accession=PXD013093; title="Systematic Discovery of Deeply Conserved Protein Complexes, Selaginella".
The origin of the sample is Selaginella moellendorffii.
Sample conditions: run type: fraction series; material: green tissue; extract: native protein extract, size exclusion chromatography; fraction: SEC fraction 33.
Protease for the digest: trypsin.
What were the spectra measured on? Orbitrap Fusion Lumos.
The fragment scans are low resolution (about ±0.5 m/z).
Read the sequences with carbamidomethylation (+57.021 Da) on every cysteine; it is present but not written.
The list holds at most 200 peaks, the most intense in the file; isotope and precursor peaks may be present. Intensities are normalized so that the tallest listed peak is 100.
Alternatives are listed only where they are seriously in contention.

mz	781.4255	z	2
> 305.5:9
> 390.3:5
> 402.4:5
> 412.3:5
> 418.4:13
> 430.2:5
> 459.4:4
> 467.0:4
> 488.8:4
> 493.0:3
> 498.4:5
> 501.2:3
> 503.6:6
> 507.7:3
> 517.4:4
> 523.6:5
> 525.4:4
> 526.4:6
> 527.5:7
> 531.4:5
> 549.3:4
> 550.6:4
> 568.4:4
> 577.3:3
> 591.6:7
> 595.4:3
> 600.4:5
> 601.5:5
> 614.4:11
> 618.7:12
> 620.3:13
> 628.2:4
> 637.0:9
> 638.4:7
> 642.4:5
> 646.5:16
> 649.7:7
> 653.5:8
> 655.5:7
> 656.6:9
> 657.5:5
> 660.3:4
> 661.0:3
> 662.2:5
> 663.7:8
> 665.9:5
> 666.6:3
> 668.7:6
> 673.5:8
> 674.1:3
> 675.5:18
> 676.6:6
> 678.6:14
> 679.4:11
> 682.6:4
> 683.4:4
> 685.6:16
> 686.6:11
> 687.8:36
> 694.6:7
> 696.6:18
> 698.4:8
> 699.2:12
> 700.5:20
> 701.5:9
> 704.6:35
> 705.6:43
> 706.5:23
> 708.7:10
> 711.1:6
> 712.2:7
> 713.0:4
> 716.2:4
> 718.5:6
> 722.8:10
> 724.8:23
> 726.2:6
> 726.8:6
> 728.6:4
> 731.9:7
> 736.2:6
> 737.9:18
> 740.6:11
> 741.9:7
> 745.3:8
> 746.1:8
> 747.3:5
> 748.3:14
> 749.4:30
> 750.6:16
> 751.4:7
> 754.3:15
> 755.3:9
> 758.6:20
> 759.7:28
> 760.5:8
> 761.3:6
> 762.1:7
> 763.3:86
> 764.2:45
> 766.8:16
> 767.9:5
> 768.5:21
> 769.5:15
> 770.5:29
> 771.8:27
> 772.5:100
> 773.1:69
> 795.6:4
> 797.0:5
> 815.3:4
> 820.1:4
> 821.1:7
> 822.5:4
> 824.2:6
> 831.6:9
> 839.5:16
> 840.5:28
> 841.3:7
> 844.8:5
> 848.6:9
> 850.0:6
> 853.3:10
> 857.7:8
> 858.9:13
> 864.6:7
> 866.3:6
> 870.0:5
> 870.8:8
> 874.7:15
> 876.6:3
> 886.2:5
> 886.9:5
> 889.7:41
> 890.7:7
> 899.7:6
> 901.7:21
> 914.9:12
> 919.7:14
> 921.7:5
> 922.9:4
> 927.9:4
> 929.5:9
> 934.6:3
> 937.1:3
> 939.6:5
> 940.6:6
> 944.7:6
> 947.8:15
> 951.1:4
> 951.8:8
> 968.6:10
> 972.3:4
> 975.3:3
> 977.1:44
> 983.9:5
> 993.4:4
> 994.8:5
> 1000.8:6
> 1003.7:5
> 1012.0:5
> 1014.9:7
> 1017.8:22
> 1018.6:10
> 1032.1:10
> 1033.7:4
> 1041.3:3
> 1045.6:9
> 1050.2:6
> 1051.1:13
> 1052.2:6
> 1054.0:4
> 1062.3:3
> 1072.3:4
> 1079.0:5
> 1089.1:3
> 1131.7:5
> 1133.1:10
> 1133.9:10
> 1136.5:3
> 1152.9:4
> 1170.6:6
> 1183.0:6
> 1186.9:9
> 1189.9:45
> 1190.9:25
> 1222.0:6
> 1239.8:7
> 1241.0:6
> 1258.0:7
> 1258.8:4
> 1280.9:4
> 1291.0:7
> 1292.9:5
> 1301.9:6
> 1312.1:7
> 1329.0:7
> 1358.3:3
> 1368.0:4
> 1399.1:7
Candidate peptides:
- IGTTGDQIASSLLASK	almost certain
Modified residues: none
Elemental formula: C66H116N18O25
Calculated monoisotopic mass: 1560.8359 Da
Precursor neutral mass: 1560.836 Da
Peak assignments: 305.5 [y3]; 402.4 [a5]; 418.4 [y4]; 517.4 [a6]; 618.7 [y6]; 655.5 [b7-18]; 673.5 [b7]; 696.6 [y14^2]; 705.6 [y7]; 706.5 [y7 M+1]; 758.6 [y8-18 or a8]; 768.5 [b8-18]; 772.5 [precursor-18^2]; 839.5 [b9-18]; 840.5 [b9-17]; 857.7 [b9]; 889.7 [y9]; 890.7 [y9 M+1]; 944.7 [b10]; 1017.8 [y10]; 1189.9 [y12]; 1190.9 [y12 M+1]; 1239.8 [b13-18]; 1241.0 [b13-18 M+1]; 1258.0 [b13]; 1258.8 [b13 M+1]; 1329.0 [b14]